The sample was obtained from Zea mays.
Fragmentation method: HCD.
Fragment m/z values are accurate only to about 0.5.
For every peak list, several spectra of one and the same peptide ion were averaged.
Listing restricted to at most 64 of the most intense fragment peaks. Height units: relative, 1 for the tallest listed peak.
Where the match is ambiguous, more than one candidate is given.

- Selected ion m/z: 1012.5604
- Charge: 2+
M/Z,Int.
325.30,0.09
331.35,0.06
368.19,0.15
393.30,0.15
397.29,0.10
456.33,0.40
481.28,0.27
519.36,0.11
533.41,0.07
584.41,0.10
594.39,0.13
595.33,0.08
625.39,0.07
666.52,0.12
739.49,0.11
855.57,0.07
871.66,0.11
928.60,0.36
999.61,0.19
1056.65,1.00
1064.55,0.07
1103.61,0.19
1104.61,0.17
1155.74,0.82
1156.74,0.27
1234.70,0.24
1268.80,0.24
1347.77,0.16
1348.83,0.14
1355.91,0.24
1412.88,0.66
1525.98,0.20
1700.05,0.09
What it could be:
1. IPNSSLGSIVGAGGVNLAEIR [confident, 99%]
Formula: C87H150N26O29
Order taken from the database: I1-N3, G14-R21
Fragment matches: b3 (325.30) | b5-H2O (481.28) | a6 or y5-NH3 (584.41) | b6-H2O (594.39) | b8-NH3 (739.49) | y8 (871.66) | y9 (928.60) | y10 (999.61) | y11 (1056.65) | y12 (1155.74) | y12 isotope (1156.74) | y13 (1268.80) | y14 (1355.91) | y15 (1412.88) | y16 (1525.98) | y18 (1700.05)